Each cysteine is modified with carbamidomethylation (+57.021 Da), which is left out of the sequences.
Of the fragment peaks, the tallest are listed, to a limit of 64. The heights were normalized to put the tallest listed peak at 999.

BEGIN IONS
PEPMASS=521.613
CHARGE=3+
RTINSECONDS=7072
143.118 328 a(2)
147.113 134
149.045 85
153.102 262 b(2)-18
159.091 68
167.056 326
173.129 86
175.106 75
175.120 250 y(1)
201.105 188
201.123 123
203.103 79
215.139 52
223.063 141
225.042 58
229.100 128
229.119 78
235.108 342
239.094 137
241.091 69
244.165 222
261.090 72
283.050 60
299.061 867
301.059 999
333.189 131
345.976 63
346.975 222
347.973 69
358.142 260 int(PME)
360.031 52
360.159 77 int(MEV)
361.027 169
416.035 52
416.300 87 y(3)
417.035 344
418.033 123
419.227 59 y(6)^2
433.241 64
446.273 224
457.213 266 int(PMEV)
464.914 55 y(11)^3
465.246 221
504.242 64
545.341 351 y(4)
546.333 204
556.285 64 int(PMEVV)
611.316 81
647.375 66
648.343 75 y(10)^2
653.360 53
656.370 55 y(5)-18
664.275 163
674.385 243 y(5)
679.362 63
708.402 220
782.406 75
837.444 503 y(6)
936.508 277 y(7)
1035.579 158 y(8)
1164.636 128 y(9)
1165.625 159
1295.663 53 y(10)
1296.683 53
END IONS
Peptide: GLPMEVVYEELKR [99%]
Modifications: none | Formula: C70H115N17O21S | Theoretical neutral mass: 1561.8174 Da | Matched intensity: 33% | Bond coverage: 10 of 12 | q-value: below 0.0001 | Species: Bdellovibrio bacteriovorus | Neutral mass: 1561.817 Da

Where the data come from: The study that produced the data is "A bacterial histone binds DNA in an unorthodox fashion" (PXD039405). Protease for the digest: trypsin. Note that fragmentation was by HCD.